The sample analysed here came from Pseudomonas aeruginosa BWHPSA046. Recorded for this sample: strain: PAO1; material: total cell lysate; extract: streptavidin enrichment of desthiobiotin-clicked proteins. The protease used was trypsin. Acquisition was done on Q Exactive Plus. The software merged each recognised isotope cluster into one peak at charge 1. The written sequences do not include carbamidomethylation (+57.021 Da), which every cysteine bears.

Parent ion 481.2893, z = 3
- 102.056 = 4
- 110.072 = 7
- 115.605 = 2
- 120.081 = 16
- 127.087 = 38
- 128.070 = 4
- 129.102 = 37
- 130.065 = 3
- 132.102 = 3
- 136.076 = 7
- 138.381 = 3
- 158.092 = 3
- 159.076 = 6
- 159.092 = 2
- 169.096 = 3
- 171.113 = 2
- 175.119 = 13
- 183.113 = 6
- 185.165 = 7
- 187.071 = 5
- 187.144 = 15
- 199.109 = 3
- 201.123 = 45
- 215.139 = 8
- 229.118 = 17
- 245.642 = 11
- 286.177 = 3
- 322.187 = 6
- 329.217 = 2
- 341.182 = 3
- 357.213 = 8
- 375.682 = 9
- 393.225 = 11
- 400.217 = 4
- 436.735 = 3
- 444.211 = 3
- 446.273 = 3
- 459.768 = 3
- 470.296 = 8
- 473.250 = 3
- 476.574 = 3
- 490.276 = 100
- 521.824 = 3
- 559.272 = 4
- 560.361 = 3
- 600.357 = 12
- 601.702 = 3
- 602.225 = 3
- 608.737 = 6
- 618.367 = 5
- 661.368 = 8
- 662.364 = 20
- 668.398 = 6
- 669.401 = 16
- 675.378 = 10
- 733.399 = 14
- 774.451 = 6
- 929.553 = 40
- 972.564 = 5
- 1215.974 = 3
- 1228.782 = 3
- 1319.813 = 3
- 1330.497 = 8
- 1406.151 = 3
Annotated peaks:
- 120.081: Imm-F
- 158.092: y1-NH3
- 169.096: internal PA
- 171.113: internal PT-CO
- 175.119: y1
- 187.144: internal TL-CO
- 199.109: internal PT
- 201.123: a2
- 215.139: internal TL
- 229.118: b2
- 245.642: y4++
- 322.187: y2
- 329.217: a3
- 357.213: b3
- 393.225: y3
- 470.296: b4
- 473.250: y4-NH3
- 490.276: y4
- 668.398: b6
- 972.564: y8
Proposed sequence: LDKIPTLK[Carbamyl]PAFR (good)
Modified residues: carbamylation on K8; Formula: C67H112N18O17; Calculated monoisotopic mass: 1440.8453 Da; Error: +0.5 ppm; Backbone bonds with an ion: 8 of 11; Observed mass: 1440.846 Da